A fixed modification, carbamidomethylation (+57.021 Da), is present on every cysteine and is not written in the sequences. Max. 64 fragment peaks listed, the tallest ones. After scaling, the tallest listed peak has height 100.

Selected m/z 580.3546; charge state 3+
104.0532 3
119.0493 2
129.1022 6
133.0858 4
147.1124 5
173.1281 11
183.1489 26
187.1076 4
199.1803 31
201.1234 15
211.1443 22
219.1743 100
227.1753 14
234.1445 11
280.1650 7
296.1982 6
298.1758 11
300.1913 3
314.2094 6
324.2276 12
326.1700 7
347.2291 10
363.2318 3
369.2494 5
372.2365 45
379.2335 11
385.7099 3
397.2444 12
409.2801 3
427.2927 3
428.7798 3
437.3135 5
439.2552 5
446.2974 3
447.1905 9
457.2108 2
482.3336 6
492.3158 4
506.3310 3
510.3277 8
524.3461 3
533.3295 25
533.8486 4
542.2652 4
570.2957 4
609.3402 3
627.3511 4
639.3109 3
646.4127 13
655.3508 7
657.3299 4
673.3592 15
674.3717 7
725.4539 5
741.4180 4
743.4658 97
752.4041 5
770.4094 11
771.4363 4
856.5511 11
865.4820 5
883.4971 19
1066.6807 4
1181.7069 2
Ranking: {"LLSLMDPLLPLSVLSK": "99%"}
Precursor error: +6.1 ppm
Share of listed intensity explained: 75%
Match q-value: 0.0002
Protein match: Hormone-sensitive lipase (Lipe, P54310)
Organism: Mus musculus
Peak assignments: 104.0532 is imm. M | 129.1022 is y1-H2O | 147.1124 is y1 | 173.1281 is internal LS-CO | 183.1489 is internal PL-CO | 187.1076 is internal SV | 199.1803 is a2 | 201.1234 is internal LS | 211.1443 is internal PL | 227.1753 is b2 | 234.1445 is y2 | 280.1650 is internal PLS-H2O | 296.1982 is b3-H2O | 298.1758 is internal PLS | 300.1913 is internal LSV | 314.2094 is b3 | 324.2276 is internal PLL | 326.1700 is internal DPL | 347.2291 is y3 | 363.2318 is y7-H2O++ | 372.2365 is y7++ | 397.2444 is internal PLSV | 409.2801 is b4-H2O | 427.2927 is b4 | 428.7798 is y8++ | 437.3135 is internal LLPL | 439.2552 is internal DPLL | 446.2974 is y4 | 447.1905 is internal SLMD | 457.2108 is internal LMDP | 510.3277 is internal PLSVL | 533.3295 is y5 | 533.8486 is y10++ | 646.4127 is y6 | 655.3508 is b6-H2O | 673.3592 is b6 | 725.4539 is y7-H2O | 743.4658 is y7 | 752.4041 is b7-H2O | 770.4094 is b7 | 856.5511 is y8 | 865.4820 is b8-H2O | 883.4971 is b8 | 1066.6807 is y10 | 1181.7069 is y11

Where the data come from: organism=Mus musculus. Conditions of this sample: strain: immortalized brown preadipocytes; material: conditioned medium of differentiated brown adipocytes; medium: serum-free medium, 24 h; extract: 3-kDa concentrated secreted proteins, in-gel tryptic digest. Digestion was done with trypsin. Which instrument? Q Exactive.